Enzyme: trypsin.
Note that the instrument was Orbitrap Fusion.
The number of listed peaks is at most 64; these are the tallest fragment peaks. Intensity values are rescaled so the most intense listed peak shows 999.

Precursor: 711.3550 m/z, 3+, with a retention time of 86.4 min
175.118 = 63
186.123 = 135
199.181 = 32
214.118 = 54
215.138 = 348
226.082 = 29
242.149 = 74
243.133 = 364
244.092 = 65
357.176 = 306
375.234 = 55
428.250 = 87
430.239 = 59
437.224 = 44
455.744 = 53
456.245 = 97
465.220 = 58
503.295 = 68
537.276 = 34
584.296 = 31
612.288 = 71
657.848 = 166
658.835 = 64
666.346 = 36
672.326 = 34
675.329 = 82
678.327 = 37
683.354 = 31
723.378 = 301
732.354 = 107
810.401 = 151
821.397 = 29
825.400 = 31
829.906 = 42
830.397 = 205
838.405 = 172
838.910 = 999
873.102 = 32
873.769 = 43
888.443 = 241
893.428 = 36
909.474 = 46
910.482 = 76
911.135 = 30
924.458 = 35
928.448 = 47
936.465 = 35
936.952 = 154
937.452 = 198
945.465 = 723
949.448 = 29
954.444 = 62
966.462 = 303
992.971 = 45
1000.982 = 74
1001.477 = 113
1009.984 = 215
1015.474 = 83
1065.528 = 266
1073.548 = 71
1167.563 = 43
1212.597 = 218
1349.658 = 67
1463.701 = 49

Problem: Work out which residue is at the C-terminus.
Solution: Arginine (R).

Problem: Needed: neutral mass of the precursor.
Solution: 2131.043 Da [(m/z − 1.00728) × 3].

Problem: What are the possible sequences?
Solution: IENVGGVNHFVQDGYQTVR
Match confidence: 0.99

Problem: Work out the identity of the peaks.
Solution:
  175.12 y1
  186.12 internal-NV-28
  214.12 internal-NV
  215.14 a2
  226.08 internal-EN-18
  243.13 b2
  244.09 internal-EN
  357.18 b3
  375.23 y3
  428.25 a4
  456.25 b4
  503.30 y4
  675.33 y11^2
  723.38 y6
  732.35 y12^2
  810.40 y14^2
  829.91 y15-18^2
  830.40 y15-17^2
  838.41 y7
  838.91 y15^2
  888.44 y16^2
  936.47 y17-18^2
  936.95 y17-17^2
  937.45 y17-17^2 iso1
  945.47 y17^2
  966.46 y8
  1000.98 y18-18^2
  1001.48 y18-17^2
  1009.98 y18^2
  1065.53 y9
  1212.60 y10
  1349.66 y11
  1463.70 y12

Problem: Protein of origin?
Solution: Alpha-1,4 glucan phosphorylase (glgP, A0A3E2VMX6, Enterocloster citroniae), residues 191 to 209.